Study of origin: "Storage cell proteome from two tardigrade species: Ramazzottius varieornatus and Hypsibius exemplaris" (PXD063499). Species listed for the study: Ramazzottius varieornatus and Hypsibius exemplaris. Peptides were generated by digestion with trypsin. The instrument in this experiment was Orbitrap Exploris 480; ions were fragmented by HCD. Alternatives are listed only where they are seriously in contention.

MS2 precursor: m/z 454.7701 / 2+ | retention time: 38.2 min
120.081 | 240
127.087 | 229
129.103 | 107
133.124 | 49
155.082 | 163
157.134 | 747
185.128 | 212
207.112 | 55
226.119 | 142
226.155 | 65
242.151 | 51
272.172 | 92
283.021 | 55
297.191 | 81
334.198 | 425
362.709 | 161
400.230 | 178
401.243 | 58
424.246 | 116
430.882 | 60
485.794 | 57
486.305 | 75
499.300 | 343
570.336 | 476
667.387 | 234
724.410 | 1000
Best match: ALGPAVQPR (confidence 0.99)
Elemental formula: C40H69N13O11
Monoisotopic mass: 907.5240 Da
Explained intensity: 81%
From protein: Very-long-chain (3R)-3-hydroxyacyl-CoA dehydratase (BV898_10423, A0A1W0WJM6)
Neutral mass: 907.526 Da
Peak labels:
120.081 | 240 [?]
127.087 | 229 [int(GP-CO)]
129.103 | 107 [?]
133.124 | 49 [?]
155.082 | 163 [int(GP)]
157.134 | 747 [a2]
185.128 | 212 [b2]
207.112 | 55 [?]
226.119 | 142 [int(QP)]
226.155 | 65 [?]
242.151 | 51 [b3]
272.172 | 92 [y2]
283.021 | 55 [?]
297.191 | 81 [?]
334.198 | 425 [y6(2+)]
362.709 | 161 [y7(2+)]
400.230 | 178 [y3]
401.243 | 58 [?]
424.246 | 116 [?]
430.882 | 60 [?]
485.794 | 57 [?]
486.305 | 75 [?]
499.300 | 343 [y4]
570.336 | 476 [y5]
667.387 | 234 [y6]
724.410 | 1000 [y7]